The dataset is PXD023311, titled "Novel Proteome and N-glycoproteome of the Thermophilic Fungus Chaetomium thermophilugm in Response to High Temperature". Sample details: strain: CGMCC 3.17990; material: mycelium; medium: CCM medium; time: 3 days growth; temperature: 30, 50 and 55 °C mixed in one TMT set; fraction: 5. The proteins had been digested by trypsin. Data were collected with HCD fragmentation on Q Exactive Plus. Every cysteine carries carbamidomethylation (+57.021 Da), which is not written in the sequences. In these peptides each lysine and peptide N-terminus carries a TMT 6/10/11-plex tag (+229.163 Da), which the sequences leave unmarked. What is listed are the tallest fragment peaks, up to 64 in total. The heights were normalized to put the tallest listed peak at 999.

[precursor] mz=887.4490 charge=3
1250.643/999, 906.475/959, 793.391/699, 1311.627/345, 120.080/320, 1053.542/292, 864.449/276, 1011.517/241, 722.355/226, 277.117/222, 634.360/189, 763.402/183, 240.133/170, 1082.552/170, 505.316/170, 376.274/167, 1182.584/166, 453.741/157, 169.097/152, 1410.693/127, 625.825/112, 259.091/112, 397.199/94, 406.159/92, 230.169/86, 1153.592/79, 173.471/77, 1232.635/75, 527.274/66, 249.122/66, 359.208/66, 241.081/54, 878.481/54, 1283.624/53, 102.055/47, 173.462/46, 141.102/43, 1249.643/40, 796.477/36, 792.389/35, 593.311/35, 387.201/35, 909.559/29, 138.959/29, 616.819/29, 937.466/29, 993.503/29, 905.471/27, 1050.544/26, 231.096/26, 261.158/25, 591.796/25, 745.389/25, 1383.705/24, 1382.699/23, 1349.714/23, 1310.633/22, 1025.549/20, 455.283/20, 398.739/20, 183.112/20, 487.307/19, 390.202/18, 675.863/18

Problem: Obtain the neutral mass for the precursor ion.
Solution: From (m/z − 1.00728) × 3 we get 2659.325 Da.

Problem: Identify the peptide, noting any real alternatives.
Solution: ESFEALFEEVPAAFTEEEK - 99%

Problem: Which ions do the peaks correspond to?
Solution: y9 (1250.64); b6 (906.48); b5 (793.39); b9 (1311.63); imm F (120.08); b7 (1053.54); y5 (864.45); y6 (1011.52); b4 (722.36); int FE (277.12); y3 (634.36); y4 (763.40); int PAA (240.13); y7 (1082.55); y2 (505.32); y1 (376.27); b8 (1182.58); int PA (169.10); b10 (1410.69); y9²⁺ (625.83); int EE (259.09); int FEE (406.16); tag ion (230.17); y8 (1153.59); y9-H2O (1232.64); int FT (249.12); b1 (359.21); int EE-H2O (241.08); a6 (878.48); a9 (1283.62); imm E (102.06); int PA-CO (141.10); b3 (593.31); int PAAF (387.20); y9-H2O²⁺ (616.82); y6-H2O (993.50); int TE (231.10); int LF (261.16); y4-H2O (745.39); a10 M+1 (1383.71); a10 (1382.70); y10 (1349.71); a7 (1025.55); y2-H2O (487.31); int LFE (390.20)

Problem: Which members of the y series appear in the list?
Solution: y1, y2, y3, y4, y5, y6, y7, y8, y9 and y10.

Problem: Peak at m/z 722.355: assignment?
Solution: That peak, m/z 722.355, is b4: the first 4 residues (ESFE), charge 1+.